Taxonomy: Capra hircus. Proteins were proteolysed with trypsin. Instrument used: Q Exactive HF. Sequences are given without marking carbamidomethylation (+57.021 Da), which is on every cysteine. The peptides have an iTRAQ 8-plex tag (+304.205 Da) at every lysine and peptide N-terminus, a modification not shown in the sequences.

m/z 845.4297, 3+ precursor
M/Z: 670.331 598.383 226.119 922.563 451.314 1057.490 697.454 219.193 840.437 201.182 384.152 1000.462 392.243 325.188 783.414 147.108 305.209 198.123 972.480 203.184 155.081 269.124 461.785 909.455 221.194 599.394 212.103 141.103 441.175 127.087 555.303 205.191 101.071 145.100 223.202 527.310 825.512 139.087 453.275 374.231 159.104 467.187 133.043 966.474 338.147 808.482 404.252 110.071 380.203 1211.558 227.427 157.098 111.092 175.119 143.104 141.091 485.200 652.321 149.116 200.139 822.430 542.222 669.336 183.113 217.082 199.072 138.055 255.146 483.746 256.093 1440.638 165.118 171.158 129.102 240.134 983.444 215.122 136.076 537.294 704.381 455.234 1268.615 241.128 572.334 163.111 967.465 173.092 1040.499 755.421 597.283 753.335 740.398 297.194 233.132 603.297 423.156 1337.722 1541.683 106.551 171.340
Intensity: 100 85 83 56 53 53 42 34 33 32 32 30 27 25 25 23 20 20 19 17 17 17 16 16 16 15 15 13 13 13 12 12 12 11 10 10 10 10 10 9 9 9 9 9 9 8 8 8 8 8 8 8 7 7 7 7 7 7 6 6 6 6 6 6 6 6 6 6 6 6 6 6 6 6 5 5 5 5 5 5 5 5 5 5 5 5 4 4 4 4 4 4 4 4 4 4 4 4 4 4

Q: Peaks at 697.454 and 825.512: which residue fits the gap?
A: Taking the difference yields 128.058, in agreement with glutamine (Q), residue mass 128.059.

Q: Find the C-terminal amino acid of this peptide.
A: Residue: lysine (K).

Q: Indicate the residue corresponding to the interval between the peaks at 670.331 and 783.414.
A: A residue mass of 113.084, that of leucine or isoleucine (L/I), matches the observed gap of 113.083.

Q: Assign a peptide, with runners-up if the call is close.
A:
  SYDLGCGPGGGDTAPQVFK | 0.99

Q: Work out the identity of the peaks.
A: 451.314 is y1 +K; 598.383 is y2 +F; 697.454 is y3 +V; 825.512 is y4 +Q; 922.563 is y5 +P; 461.785 is y5++; 392.243 is b1 +S; 555.303 is b2 +Y; 670.331 is b3 +D; 783.414 is b4 +L; 840.437 is b5 +G; 1000.462 is b6 +C; 1057.490 is b7 +G; 1211.558 is b9 +PG; 1440.638 is b12 +GGD; 1541.683 is b13 +T; 808.482 is y4-NH3; 453.275 is y5-NH3++; 537.294 is b2-H2O; 652.321 is b3-H2O; 822.430 is b5-H2O; 527.310 is a2; 755.421 is a4; 127.087 is GP-CO internal; 155.081 is GP internal; 173.092 is TA internal; 198.123 is PQ-CO internal; 199.072 is DT-H2O internal; 212.103 is GPG internal; 217.082 is DT internal; 226.119 is PQ internal; 269.124 is GPGG internal; 325.188 is PQV internal; 384.152 is PGGGD internal; 485.200 is PGGGDT internal; 101.071 is Imm-Q; 133.043 is Imm-C(cam); 136.076 is Imm-Y; 305.209 is cleaved tag

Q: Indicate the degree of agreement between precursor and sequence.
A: The computed m/z is 845.4317; the error is therefore -2.4 ppm.

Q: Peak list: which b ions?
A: b1, b2, b3, b4, b5, b6, b7, b9, b12 and b13.

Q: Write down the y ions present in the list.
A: y1, y2, y3, y4 and y5.

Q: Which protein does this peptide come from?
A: Uncharacterized protein (LOC102189753, A0A452FKE5), residues 611 to 629 (shared; other genes: 1).